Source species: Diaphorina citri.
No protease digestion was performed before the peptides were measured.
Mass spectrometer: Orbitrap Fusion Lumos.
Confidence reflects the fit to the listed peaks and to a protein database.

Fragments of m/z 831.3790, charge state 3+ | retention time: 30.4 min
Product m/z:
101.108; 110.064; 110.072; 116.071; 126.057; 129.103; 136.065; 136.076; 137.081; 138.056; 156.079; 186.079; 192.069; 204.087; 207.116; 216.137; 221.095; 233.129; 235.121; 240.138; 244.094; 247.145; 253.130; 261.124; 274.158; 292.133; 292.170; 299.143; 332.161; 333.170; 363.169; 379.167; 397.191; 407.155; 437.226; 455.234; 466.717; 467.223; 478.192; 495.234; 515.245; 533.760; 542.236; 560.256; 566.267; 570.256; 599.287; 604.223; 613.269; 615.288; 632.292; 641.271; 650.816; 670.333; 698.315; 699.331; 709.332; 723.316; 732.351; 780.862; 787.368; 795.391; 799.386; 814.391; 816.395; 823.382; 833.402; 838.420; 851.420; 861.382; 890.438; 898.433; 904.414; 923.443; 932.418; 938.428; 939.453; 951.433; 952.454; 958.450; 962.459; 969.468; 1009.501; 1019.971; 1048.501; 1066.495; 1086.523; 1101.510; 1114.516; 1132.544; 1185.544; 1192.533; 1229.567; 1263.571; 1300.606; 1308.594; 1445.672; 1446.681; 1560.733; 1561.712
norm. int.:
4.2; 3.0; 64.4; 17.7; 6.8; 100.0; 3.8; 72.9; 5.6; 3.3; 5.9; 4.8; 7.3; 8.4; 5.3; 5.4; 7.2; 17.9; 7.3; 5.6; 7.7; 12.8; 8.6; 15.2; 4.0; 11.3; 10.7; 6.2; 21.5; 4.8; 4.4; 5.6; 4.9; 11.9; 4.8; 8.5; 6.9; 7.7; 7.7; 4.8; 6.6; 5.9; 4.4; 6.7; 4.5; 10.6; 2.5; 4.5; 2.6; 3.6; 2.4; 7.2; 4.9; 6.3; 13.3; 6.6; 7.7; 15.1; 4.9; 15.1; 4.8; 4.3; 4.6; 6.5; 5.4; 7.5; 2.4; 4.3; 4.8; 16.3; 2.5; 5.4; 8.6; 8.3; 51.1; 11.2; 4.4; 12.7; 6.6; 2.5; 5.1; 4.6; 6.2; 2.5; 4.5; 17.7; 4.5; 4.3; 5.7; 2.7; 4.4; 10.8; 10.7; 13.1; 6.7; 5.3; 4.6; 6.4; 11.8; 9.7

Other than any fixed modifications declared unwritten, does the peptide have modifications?
No, there is none to report.

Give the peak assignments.
116.071 [y1], 253.130 [y2], 397.191 [y4], 560.256 [y5], 723.316 [y6], 851.420 [y7], 938.428 [y8], 1009.501 [y9], 1066.495 [y10], 533.760 [y10^2], 1229.567 [y11], 615.288 [y11^2], 1300.606 [y12], 650.816 [y12^2], 732.351 [y13^2], 1560.733 [y14], 780.862 [y14^2], 816.395 [y15^2], 292.170 [b2], 455.234 [b3], 570.256 [b4], 698.315 [b6], 861.382 [b7], 932.418 [b8], 466.717 [b8^2], 515.245 [b9^2], 1192.533 [b10], 1263.571 [b11], 632.292 [b11^2], 235.121 [y2-18], 379.167 [y4-18], 542.236 [y5-18], 833.402 [y7-18], 1048.501 [y10-18], 1445.672 [y13-18], 274.158 [b2-18], 437.226 [b3-18], 958.450 [b17-17^2], 101.108 [a1], 216.137 [internal SK], 221.095 [internal YG], 233.129 [internal PY-28], 244.094 [internal DGA], 261.124 [internal PY], 292.133 [internal GAY], 332.161 [internal YAP], 363.169 [internal GAYA], 110.072 [immonium H], 136.076 [immonium Y], 137.081 [immonium Y+i], 467.223 [b8^2+i], 1446.681 [y13-18+i]

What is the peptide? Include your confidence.
KYYDGAYAPYAYGASKYYGSHP - very strong

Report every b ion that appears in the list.
b2, b3, b4, b6, b7, b8, b9, b10 and b11.

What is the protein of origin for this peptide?
Cuticle protein 12.5-like isoform X1 (LOC103514025, A0A1S3D9B9), residues 176 to 197.

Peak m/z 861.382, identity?
The peak at m/z 861.382 is the ion b7, which here means the first 7 residues (KYYDGAY), charge 1+.

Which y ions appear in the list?
y1, y2, y4, y5, y6, y7, y8, y9, y10, y11, y12, y13, y14 and y15.